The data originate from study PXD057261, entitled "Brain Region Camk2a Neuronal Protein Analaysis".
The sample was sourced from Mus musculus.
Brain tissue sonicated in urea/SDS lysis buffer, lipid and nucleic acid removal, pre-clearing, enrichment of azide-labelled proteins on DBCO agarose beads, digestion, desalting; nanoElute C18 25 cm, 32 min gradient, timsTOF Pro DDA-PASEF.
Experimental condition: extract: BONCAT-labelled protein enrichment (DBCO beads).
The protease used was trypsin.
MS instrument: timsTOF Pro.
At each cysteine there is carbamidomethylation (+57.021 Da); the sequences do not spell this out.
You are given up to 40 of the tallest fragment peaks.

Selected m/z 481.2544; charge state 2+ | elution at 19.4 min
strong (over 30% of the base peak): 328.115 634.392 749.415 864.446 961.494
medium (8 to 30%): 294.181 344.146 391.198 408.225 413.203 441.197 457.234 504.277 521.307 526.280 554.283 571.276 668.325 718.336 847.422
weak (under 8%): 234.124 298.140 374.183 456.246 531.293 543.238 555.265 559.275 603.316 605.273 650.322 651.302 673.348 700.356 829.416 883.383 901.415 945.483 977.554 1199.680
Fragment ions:
- 294.181: y2 +FK
- 408.225: y3 +N
- 521.307: y4 +L
- 634.392: y5 +L
- 749.415: y6 +D
- 864.446: y7 +D
- 328.115: b3 +PDD
- 441.197: b4 +L
- 554.283: b5 +L
- 668.325: b6 +N
- 391.198: y3-NH3
- 504.277: y4-NH3
- 847.422: y7-NH3
- 650.322: b6-H2O
- 651.302: b6-NH3
- 413.203: a4
- 961.494: p
- 344.146: internal DDL
- 456.246: internal DLLN
Peptide: PDDLLNFK (confidence 0.99)
PTMs: none; Monoisotopic mass: 960.4916 Da; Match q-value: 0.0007; Protein match: NEDD8-conjugating enzyme Ubc12 (Ube2m, P61082); Location: 54-61; Organism: Mus musculus